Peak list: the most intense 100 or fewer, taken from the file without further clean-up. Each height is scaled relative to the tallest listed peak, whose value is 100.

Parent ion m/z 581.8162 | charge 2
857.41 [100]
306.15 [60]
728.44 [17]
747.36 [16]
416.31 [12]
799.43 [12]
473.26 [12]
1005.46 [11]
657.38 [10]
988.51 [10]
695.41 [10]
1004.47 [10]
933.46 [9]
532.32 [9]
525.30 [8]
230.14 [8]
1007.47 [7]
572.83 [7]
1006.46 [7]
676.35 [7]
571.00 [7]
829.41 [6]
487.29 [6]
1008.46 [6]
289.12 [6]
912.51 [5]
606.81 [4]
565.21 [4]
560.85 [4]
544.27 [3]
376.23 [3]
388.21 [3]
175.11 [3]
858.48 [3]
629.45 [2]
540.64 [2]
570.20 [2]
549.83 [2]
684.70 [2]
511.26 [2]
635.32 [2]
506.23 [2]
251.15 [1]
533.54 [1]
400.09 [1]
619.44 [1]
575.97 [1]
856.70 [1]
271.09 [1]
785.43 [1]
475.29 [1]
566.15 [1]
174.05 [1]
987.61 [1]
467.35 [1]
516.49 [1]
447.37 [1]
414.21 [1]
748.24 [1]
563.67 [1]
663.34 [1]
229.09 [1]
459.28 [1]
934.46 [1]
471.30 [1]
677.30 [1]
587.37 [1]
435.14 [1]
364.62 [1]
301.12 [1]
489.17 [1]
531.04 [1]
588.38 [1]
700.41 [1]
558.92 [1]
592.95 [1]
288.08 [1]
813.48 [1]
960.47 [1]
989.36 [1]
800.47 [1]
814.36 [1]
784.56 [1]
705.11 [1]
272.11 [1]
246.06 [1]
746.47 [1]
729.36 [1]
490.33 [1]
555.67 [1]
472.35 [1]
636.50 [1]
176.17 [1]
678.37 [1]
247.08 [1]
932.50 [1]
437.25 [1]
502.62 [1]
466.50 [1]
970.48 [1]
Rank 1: [TMT6plex]-WAGLAEMR
Match probability: 99%
Formula: C49[13C]4H84N13[15N]O13S
Organism: Homo sapiens
What each peak is:
y(1): 175.11
y(2)-NH3: 289.12
y(2): 306.15
a(1): 388.21
b(1): 416.31
b(2): 487.29
b(3): 544.27
parent-H2O(2+): 572.83
a(4): 629.45
b(4): 657.38
y(6): 676.35
y(6)+i: 677.30
b(5): 728.44
y(7): 747.36
y(7)+i: 748.24
a(6): 829.41
b(6): 857.41
b(6)+i: 858.48
b(7): 988.51
b(7)+i: 989.36

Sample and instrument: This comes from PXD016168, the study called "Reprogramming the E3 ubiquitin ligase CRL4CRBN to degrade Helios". organism=Homo sapiens. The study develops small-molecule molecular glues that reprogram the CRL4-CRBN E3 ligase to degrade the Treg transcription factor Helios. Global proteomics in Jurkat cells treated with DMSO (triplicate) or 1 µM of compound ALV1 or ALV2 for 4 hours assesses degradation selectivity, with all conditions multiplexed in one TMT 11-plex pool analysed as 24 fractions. Proteins were subjected to digestion with trypsin. Instrument: Orbitrap Fusion Lumos (fragmentation by CID). Expect fragment mass errors of up to 0.5 m/z.